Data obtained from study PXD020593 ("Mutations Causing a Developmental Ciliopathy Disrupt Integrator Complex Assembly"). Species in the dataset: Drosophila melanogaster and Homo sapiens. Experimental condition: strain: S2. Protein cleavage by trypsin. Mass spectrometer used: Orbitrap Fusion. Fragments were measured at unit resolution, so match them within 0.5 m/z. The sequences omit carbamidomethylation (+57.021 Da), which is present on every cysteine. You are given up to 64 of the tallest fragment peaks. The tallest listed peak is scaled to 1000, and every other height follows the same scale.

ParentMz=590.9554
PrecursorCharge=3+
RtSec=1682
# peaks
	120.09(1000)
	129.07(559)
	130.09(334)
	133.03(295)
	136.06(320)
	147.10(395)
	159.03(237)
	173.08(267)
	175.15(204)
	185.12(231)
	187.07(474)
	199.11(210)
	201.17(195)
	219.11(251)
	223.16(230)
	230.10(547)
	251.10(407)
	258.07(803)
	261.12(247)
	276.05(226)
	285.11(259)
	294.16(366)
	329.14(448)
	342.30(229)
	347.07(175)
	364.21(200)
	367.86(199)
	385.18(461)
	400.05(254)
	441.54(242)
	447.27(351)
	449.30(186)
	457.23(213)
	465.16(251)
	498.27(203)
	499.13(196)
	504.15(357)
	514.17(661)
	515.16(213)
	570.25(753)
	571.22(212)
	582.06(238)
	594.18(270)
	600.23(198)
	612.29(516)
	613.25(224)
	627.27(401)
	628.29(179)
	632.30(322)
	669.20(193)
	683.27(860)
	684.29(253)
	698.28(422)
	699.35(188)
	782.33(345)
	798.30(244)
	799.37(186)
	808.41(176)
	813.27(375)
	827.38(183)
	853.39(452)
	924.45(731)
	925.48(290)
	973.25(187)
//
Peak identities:
  147.10 y1
  294.16 y2
  457.23 y3
  514.17 y4
  627.27 y5
  698.28 y6
  973.25 y8
  251.10 b2
  364.21 b3
  465.16 b4
  612.29 b5
  683.27 b6
  342.30 b6^2
  798.30 b7
  129.07 y1-18
  276.05 y2-18
  594.18 b5-18
  223.16 a2
  813.27 y7 or b14^2
  120.09 immonium F
  136.06 immonium Y
  515.16 y4+i
  613.25 b5+i
  628.29 y5+i
  684.29 b6+i
  699.35 y6+i
Candidate: HLLTFADCDAIGYFK
Conf.: almost certain, 99%
PTMs: only the fixed ones | Theoretical neutral mass: 1769.8447 Da | Matched intensity: 44% | Bonds covered: 12 of 14 | Protein: histone acetyltransferase (Gcn5, O76216) | Order not fixed by the main ion series: H1-L2, C8-D9